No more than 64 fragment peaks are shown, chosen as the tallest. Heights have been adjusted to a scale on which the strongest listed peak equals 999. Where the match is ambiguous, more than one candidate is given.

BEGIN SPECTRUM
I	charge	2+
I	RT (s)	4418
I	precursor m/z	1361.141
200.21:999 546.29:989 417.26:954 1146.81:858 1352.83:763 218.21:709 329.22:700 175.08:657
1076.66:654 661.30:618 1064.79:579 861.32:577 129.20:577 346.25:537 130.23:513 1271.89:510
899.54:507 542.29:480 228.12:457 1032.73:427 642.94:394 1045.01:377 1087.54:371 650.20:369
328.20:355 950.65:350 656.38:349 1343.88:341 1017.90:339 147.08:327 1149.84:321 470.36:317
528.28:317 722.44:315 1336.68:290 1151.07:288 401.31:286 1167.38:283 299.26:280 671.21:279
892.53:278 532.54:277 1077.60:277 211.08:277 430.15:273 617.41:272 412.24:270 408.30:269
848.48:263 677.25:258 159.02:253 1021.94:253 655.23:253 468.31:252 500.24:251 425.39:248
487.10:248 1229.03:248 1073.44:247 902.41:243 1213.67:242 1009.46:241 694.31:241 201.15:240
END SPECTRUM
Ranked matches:
1) NLSDFGFANVDRNPSPESLDEAQAK: secure
Bonds covered: 11 of 24
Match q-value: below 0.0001
Order taken from the database: N1-L2, S3-D4, F5-R12, N13-S15, P16-E17, S18-L19
Ion assignments:
147.08	y1
218.21	y2
346.25	y3
417.26	y4
546.29	y5
661.30	y6
861.32	y8
1087.54	y10
1146.81	y21^2+
228.12	b2
430.15	b4
1336.68	b12
129.20	y1-18
328.20	y3-18
211.08	b2-17
412.24	b4-18
617.41	b6-17
200.21	a2 or y2-18

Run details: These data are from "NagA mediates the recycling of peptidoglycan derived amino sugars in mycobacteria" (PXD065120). The sample was prepared from Mycolicibacterium smegmatis. Experimental condition: material: whole cells; medium: Middlebrook 7H9; time: mid-exponential phase (OD600 0.8); genotype: wild type. Enzymatic digestion was performed using trypsin. Analysis was carried out on Orbitrap Fusion. The fragment scans are low resolution (about ±0.5 m/z).